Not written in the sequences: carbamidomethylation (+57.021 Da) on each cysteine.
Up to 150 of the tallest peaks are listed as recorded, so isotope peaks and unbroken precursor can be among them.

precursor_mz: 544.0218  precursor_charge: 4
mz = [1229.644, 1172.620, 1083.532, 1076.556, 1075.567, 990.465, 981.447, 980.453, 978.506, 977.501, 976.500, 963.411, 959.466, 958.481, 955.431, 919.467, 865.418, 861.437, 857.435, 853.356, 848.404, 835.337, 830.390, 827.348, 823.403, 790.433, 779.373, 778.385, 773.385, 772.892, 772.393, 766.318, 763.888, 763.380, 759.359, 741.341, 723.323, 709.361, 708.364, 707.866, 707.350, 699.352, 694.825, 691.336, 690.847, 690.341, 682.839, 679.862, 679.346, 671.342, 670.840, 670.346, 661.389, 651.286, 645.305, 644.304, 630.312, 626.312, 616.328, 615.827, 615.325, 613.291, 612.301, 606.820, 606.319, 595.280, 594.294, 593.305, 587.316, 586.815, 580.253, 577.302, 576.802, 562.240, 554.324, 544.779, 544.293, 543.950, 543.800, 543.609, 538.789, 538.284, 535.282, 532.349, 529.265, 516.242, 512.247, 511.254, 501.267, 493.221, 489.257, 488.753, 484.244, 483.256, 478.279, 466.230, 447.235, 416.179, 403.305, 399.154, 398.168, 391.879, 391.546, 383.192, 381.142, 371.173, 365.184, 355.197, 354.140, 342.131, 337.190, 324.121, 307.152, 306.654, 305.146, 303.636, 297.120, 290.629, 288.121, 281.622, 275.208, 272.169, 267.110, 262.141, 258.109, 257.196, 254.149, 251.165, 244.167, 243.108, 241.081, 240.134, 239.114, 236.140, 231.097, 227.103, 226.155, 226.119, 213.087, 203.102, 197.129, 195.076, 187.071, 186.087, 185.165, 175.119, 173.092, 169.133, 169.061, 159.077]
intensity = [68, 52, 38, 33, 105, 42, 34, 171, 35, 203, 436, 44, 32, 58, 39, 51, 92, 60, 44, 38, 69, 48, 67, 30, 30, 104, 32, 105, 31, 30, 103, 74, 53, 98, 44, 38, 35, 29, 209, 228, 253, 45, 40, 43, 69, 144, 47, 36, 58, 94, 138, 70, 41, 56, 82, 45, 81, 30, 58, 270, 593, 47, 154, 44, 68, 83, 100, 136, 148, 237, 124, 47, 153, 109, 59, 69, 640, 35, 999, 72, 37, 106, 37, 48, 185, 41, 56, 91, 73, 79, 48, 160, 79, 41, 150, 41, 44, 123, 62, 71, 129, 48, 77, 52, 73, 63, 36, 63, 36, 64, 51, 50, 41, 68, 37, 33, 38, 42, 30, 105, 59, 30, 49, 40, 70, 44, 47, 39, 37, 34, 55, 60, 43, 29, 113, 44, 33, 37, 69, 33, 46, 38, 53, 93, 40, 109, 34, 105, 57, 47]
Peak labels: 159.08 int(TG) | 169.06 int(EG-H2O) | 169.13 int(PV-CO) | 186.09 int(GQ) | 187.07 int(EG) | 197.13 int(PV) | 203.10 int(ET-CO) | 213.09 int(ET-H2O) | 231.10 int(ET) | 241.08 b2-NH3 | 243.11 int(GQG) | 254.15 int(GPV) | 258.11 b2 | 275.21 y2 | 288.12 int(ETG) | 342.13 b3-NH3 | 383.19 int(PVGE) | 391.55 y10^3 | 391.88 y10^3 M+1 | 398.17 b4-H2O | 399.15 b4-NH3 | 403.31 y3 | 416.18 b4 | 488.75 y8^2 | 489.26 y8^2 M+1 | 501.27 a5 | 511.25 b5-H2O | 529.27 b5 | 532.35 y4 | 538.28 y9^2 | 538.79 y9^2 M+1 | 586.82 y10^2 | 587.32 y10^2 M+1 | 606.32 y11-H2O^2 | 606.82 y11-H2O^2 M+1 | 612.30 b6-H2O | 613.29 b6-NH3 | 615.33 y11^2 | 615.83 y11^2 M+1 | 616.33 y11^2 M+2 | 630.31 b6 | 661.39 y5 | 670.35 y12-H2O^2 | 670.84 y12-NH3^2 | 671.34 y12-NH3^2 M+1 | 699.35 y13-NH3^2 | 707.87 y13^2 | 708.36 y13^2 M+1 | 741.34 b7-H2O | 759.36 b7 | 763.38 y14-H2O^2 | 763.89 y14-H2O^2 M+1 | 772.39 y14^2 | 772.89 y14^2 M+1 | 790.43 y6 | 919.47 y7 | 958.48 y18^2 | 959.47 y8-NH3 | 976.50 y8 | 977.50 y8 M+1 | 978.51 y8 M+2 | 1075.57 y9 | 1172.62 y10 | 1229.64 y11
Ranking:
- QETGITEGQGPVGEEEEKKK: very high
PTMs: none
Chemical formula: C90H149N25O37
Calculated mass: 2172.0546 Da
Explained intensity: 48%
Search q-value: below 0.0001
Taxon: Mus musculus
Measured neutral mass: 2172.058 Da
Order taken from the database: Q1-E2, T3-G4, G8-Q9

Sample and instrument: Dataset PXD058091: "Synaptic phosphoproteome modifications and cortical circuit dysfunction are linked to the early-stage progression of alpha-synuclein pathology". Sample from Mus musculus. Sample conditions: strain: C57; material: sensorimotor cortex homogenate; treatment: alpha-synuclein preformed fibrils; time: 3 months post-injection; extract: phosphopeptide enrichment (PolyMAC). The enzyme used for digestion was trypsin. Setup: Orbitrap Fusion Lumos, HCD.